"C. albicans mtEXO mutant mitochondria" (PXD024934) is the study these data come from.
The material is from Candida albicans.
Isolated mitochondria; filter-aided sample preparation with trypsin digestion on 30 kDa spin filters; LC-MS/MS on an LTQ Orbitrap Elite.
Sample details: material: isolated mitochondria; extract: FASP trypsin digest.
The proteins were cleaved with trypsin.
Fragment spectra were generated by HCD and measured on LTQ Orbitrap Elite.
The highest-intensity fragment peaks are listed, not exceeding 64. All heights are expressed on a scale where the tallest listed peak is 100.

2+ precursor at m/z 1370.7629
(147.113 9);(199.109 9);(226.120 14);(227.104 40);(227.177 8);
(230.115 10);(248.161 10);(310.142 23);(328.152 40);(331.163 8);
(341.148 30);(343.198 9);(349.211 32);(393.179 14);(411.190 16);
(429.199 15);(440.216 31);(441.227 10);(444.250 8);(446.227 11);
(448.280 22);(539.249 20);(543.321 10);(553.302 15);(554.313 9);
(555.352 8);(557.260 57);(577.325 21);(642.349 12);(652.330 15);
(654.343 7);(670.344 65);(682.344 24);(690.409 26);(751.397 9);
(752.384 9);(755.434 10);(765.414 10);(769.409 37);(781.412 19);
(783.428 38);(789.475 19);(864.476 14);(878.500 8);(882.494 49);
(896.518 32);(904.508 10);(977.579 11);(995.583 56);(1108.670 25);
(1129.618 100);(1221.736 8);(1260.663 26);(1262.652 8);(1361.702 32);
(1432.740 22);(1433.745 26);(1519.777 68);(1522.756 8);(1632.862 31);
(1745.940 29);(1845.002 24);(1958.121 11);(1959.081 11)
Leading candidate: LLPETTQIVLLSATMPQDVLEVTTK (very high, 99%)
Theoretical neutral mass: 2739.4980 Da
Precursor error: +4.8 ppm
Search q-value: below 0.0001
Source protein: ATP-dependent RNA helicase eIF4A (TIF1, P87206)
Protein positions: 192-216
Taxon: Candida albicans
Measured neutral mass: 2739.511 Da
Order not shown by the fragments: P3-T5, T6-Q7, P16-Q17
Peak identities: 147.113: y(1) | 248.161: y(2) | 349.211: y(3) | 448.280: y(4) | 577.325: y(5) | 690.409: y(6) | 789.475: y(7) | 904.508: y(8) | 1129.618: y(10) | 1260.663: y(11) | 1361.702: y(12) | 1432.740: y(13) | 1519.777: y(14) | 1632.862: y(15) | 1745.940: y(16) | 1845.002: y(17) | 1958.121: y(18) | 227.177: b(2) | 554.313: b(5) | 783.428: b(7) | 896.518: b(8) | 995.583: b(9) | 1108.670: b(10) | 1221.736: b(11) | 751.397: y(14)-H2O^2+ | 864.476: y(16)-H2O^2+ | 765.414: b(7)-H2O | 878.500: b(8)-H2O | 977.579: b(9)-H2O | 755.434: a(7) | 199.109: int PE-CO | 226.120: int PQ | 227.104: int PE | 230.115: int TQ | 310.142: int PET-H2O | 328.152: int PET | 331.163: int TTQ | 341.148: int PQD | 343.198: int TQI | 429.199: int PETT | 440.216: int PQDV | 444.250: int TTQI | 553.302: int PQDVL | 557.260: int PETTQ | 670.344: int PETTQI | 682.344: int PQDVLE | 1433.745: y(13) isotope